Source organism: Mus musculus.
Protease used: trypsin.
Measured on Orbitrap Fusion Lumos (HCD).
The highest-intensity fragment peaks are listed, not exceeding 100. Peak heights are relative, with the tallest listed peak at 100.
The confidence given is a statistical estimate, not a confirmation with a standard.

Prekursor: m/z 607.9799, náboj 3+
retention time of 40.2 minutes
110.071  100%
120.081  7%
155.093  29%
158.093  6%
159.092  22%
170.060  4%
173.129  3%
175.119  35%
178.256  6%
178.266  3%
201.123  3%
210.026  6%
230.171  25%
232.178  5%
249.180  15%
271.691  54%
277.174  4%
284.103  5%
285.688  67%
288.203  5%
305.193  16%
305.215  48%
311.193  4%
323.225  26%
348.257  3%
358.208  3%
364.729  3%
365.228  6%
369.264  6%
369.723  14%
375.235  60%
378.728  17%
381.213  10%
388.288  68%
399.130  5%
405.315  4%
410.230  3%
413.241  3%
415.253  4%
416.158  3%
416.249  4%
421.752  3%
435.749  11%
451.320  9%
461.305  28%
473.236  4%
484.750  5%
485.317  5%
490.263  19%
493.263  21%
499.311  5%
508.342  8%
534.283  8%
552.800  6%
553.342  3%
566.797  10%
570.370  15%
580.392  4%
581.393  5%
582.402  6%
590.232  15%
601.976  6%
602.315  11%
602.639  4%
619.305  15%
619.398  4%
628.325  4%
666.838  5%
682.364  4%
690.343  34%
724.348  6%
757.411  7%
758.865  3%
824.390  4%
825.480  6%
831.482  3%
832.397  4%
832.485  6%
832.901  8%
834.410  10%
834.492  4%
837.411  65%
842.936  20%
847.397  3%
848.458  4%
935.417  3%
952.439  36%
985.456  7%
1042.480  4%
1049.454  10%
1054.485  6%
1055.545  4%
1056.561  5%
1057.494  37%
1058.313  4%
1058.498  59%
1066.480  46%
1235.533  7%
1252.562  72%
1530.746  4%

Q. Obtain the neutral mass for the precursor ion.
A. In daltons, 1820.918, from (m/z − 1.00728) × 3.

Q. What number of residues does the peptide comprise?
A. Residues: 12.

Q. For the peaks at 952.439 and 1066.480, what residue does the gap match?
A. The gap equals 114.041 and corresponds to asparagine (N), which has a residue mass of 114.043.

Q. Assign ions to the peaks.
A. y1 (175.119) | y2 (288.203) | y3 (375.235) | y4 (490.263) | y5 (619.305) | y6 (690.343) | y7 (837.411) | y8 (952.439) | y9 (1066.480) | y10 (1252.562) | y11^2 (842.936) | b2 (570.370) | b2^2 (285.688) | b3^2 (378.728) | b4^2 (435.749) | b5^2 (493.263) | b6^2 (566.797) | b7^2 (602.315) | b8^2 (666.838) | b9^2 (724.348) | y1-NH3 (158.093) | y3-NH3 (358.208) | y4-NH3 (473.236) | y8-NH3 (935.417) | y9-NH3 (1049.454) | y10-NH3 (1235.533) | b2-NH3 (553.342) | b2-NH3^2 (277.174) | b3-H2O^2 (369.723) | b5-NH3^2 (484.750) | b10-H2O^2 (758.865) | p-H2O^3 (601.976) | internal-SL-CO (173.129) | internal-SL (201.123) | internal-WND (416.158) | internal-K[TMTpro]WND (848.458) | immonium H (110.071) | immonium F (120.081) | immonium W (159.092) | whole tag (305.215)

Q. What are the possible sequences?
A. HK[TMTpro]WNDFAEDSLR [99%]

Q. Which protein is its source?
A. Dynamin-like GTPase OPA1, mitochondrial (Opa1, P58281), residues 712 to 723 (other genes whose proteins hold it: 1).

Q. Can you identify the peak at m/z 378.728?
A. m/z: 378.728 | Ion: b3^2 | Description: the first 3 residues (HKW), charge 2+

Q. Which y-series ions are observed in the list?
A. y1, y2, y3, y4, y5, y6, y7, y8, y9, y10 and y11.